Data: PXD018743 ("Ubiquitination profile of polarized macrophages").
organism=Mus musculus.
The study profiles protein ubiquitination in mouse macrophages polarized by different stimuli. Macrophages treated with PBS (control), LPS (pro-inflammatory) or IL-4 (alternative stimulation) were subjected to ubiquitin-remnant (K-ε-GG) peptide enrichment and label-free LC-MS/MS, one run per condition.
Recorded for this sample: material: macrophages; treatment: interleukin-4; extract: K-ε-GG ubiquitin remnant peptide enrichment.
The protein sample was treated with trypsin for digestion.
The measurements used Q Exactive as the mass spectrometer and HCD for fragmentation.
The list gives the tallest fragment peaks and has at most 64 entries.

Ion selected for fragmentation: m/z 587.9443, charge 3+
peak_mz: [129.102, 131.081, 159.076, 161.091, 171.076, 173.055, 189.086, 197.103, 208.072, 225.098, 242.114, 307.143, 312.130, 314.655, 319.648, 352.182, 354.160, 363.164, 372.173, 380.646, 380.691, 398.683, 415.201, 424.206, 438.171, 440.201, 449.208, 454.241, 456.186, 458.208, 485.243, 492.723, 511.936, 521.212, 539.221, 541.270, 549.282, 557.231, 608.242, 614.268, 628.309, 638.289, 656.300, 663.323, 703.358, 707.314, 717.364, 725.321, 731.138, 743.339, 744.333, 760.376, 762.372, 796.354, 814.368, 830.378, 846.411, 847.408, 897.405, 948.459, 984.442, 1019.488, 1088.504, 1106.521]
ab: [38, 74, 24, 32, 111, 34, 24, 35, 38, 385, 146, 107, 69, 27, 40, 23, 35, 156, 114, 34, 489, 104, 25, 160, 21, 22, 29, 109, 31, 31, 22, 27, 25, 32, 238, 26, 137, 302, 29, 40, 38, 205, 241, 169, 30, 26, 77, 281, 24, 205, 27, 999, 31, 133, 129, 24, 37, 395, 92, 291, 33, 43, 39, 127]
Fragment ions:
y2 +C(cam)K	307.143
y3 +K(gg)	549.282
y4 +N	663.323
y5 +P	760.376
y5^2	380.691
y6 +S	847.408
y6^2	424.206
y7 +T	948.459
y8 +A	1019.488
y9 +S	1106.521
b2 +SH	225.098
b3 +S	312.130
b5 +SG	456.186
b6 +T	557.231
b7 +V	656.300
b8 +S	743.339
b8^2	372.173
b9 +A	814.368
b10^2 +T	458.208
y1-H2O	129.102
y6-NH3	830.378
y6-H2O^2	415.201
y9-H2O	1088.504
b5-H2O	438.171
b6-H2O	539.221
b7-H2O	638.289
b7-H2O^2	319.648
b8-H2O	725.321
b8-H2O^2	363.164
b9-H2O	796.354
b9-H2O^2	398.683
b10-H2O	897.405
b10-H2O^2	449.208
b11-H2O	984.442
b11-H2O^2	492.723
a2	197.103
a7	628.309
int. GT-CO	131.081
int. GT	159.076
int. TS-CO	161.091
int. TS-H2O	171.076
int. TS	189.086
int. PNK(gg)	454.241
int. SPNK(gg)	541.270
int. PNK(gg)C(cam)	614.268
Candidates:
* SHSSGTVSATSPNK(gg)C(cam)K, 99%
Theoretical neutral mass: 1760.8112 Da
Precursor mass error: -0.1 ppm
Share of listed intensity explained: 90%
Cleavages seen: 12 of 15
Measured neutral mass: 1760.811 Da
Order not shown by the fragments: S1-H2, S4-G5, C15-K16